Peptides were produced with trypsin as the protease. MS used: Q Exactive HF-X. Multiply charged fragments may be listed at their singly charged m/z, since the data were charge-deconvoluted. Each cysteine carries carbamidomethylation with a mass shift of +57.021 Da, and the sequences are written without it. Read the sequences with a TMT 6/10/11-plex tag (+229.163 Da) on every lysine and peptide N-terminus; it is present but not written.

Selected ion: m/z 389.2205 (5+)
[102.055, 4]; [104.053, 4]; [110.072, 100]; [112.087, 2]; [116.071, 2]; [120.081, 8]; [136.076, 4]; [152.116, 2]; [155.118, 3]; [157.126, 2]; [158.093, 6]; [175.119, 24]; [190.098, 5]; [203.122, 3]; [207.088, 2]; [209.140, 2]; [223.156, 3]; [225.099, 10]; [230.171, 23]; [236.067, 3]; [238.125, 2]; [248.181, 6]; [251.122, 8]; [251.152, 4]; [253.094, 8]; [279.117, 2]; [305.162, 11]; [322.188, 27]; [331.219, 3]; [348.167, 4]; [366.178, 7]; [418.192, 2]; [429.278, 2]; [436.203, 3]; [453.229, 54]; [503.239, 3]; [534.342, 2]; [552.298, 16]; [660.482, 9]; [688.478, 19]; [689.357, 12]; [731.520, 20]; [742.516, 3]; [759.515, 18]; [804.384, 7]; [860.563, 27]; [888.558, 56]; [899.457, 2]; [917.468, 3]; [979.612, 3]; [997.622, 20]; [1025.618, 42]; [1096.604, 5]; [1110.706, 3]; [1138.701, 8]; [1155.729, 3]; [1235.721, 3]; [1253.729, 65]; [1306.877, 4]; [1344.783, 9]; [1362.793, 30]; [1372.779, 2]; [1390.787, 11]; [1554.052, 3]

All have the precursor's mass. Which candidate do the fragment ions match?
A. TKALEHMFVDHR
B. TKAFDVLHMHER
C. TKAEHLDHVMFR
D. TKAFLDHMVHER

C, that is, TKAEHLDHVMFR.

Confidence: confident, 99%
Annotated peaks:
immonium H	110.072
b7	1253.729
b4	888.558
y3	453.229
b5	1025.618
a8	1362.793
a4	860.563
y2	322.188
y1	175.119
intact tag	230.171
a5	997.622
a3	731.520
b2	688.478
b3	759.515
y4	552.298
y5	689.357
b8	1390.787
y2-17	305.162
int(DH-28)	225.099
a2	660.482
immonium F	120.081
int(DH)	253.094
b6	1138.701
int(MF-28)	251.122
int(HLD)	366.178
y6	804.384
y1-17	158.093
immonium M	104.053
immonium E	102.055
int(HL)	251.152
int(HL-28)	223.156
y3-17	436.203
a6	1110.706
y7	917.468
b1	331.219
b7-18	1235.721
int(HLDH)	503.239
int(MF)	279.117
b8-18	1372.779
y7-18	899.457
immonium R-17	112.087